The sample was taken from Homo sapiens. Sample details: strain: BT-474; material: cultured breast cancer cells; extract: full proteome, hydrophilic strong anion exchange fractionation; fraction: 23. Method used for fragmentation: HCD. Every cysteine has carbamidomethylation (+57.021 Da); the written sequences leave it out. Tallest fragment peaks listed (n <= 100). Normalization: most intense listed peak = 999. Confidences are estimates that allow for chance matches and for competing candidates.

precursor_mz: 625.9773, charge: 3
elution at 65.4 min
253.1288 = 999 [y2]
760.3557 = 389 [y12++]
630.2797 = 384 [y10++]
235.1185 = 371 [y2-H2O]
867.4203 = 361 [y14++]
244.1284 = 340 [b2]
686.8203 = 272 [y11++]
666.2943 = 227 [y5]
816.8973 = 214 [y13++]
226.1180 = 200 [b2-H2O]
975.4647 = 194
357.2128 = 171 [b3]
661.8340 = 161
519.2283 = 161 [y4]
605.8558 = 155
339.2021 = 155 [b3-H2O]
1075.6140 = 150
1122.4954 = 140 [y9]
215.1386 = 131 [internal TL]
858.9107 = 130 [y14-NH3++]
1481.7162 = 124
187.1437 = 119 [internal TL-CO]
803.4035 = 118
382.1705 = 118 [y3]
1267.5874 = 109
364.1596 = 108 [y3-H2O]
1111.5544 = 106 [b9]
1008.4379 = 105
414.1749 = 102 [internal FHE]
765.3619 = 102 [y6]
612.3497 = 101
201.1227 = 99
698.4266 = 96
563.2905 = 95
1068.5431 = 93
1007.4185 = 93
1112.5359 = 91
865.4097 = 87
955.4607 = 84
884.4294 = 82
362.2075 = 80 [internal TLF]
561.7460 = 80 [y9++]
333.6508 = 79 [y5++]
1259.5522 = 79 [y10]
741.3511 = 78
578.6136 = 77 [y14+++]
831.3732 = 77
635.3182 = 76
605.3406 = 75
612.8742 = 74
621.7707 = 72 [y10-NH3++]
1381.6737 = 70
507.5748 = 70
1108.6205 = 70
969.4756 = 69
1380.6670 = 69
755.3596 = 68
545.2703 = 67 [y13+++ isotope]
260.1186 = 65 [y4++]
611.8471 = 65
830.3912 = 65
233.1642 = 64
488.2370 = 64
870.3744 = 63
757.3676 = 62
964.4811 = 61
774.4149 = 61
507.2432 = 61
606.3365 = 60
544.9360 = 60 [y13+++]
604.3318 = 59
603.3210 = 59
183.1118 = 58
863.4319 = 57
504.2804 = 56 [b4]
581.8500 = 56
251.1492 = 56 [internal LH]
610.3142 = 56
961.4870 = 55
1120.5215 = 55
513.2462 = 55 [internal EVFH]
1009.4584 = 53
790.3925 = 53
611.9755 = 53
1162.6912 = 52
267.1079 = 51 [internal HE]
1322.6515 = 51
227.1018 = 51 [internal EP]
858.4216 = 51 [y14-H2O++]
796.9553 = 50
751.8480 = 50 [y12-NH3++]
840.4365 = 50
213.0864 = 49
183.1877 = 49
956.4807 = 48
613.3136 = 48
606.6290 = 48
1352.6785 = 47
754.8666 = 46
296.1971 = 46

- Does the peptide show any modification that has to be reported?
  Yes, this peptide carries carbamylation on the N-terminus.

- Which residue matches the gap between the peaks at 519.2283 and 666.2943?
  Delta = 147.0660; match: phenylalanine (F) (residue mass 147.0684).

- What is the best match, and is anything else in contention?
  [Carbamyl]-VTLFLHNNEVFHEPH - 99%